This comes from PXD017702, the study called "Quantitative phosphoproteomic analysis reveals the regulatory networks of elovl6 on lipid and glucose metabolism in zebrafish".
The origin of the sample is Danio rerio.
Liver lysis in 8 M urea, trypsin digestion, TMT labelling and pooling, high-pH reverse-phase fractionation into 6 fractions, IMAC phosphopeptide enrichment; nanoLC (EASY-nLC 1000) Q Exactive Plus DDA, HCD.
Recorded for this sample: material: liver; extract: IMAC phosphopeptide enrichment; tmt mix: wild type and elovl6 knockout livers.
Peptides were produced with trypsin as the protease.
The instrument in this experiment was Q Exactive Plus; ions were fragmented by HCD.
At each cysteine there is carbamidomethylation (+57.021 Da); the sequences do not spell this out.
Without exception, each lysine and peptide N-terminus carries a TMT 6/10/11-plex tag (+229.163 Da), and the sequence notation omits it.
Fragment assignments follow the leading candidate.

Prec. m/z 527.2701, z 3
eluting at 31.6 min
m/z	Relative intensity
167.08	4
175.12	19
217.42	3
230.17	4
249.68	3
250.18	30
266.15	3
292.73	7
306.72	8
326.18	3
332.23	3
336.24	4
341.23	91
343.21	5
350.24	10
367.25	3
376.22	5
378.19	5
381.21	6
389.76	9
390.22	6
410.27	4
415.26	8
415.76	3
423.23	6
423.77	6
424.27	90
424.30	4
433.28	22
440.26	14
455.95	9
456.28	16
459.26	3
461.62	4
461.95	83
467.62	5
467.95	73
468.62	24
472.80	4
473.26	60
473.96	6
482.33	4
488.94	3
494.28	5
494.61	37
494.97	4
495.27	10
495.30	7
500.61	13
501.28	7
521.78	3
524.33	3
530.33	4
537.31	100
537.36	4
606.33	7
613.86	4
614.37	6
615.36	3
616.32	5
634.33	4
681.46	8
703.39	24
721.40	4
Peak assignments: 537.31 y5 | 341.23 b4-H3PO4^2 | 473.26 b6-H3PO4^2 | 494.61 prec-H3PO4^3 | 250.18 b2^2 | 703.39 y7-H3PO4 | 175.12 y1 | 440.26 y4 | 389.76 b5-H3PO4^2 | 681.46 b4-H3PO4 | 306.72 b3^2 | 606.33 y6-H3PO4 | 423.23 y4-NH3 | 381.21 b4-H2O^2 | 390.22 b4^2 | 343.21 y3 | 230.17 cleaved tag | 482.33 b2-NH3 | 521.78 b7-H3PO4^2 | 266.15 internal-PPA | 326.18 y3-NH3
Best hit: LRLS(+79.97)PS(+79.97)PPPAR (prob. 0.99)
Modified residues: phosphorylation on S4 and phosphorylation on S6; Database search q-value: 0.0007; Protein: Lamin A (lmna, B3DKC5); Organism: Danio rerio; Order not fixed by the main ion series: L1-R2, P5-S6, P9-A10